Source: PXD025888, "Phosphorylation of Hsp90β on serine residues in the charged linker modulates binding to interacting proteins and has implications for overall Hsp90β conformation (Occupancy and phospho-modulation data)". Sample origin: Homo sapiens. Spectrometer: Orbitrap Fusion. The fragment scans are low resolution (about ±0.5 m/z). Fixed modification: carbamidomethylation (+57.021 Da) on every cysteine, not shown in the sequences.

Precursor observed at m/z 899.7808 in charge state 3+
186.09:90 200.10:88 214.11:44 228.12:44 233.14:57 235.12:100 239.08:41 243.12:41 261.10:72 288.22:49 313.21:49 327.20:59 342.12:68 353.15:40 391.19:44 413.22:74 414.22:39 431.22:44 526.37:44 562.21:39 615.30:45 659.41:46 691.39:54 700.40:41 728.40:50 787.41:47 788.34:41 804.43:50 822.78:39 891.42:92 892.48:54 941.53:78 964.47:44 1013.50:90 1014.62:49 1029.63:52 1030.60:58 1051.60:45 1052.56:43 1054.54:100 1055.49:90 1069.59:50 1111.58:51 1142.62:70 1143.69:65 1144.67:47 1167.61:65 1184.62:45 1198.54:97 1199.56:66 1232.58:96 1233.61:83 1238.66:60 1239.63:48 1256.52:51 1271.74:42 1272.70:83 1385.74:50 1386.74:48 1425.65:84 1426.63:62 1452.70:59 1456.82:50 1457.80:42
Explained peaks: a2 (235.12); y3 (431.22); y4 (562.21); b5 (615.30); y5 (691.39); b6 (728.40); y6 (804.43); y13++ (822.78); b7 (891.42); b7 13C (892.48); y7 (941.53); b8 (1054.54); y8 (1069.59); b9 or y18++ (1167.61); y9 (1232.58); y9 13C (1233.61); b10 (1238.66); b10 13C (1239.63)
Leading candidate: VYTHNLYYLAQVYQHLEMFEK[Label:13C(6)15N(2)], probability 0.99
Theoretical neutral mass: 2696.3188 Da
Mass error: +0.6 ppm
Explained intensity: 31%
Organism: Homo sapiens
Neutral mass: 2696.321 Da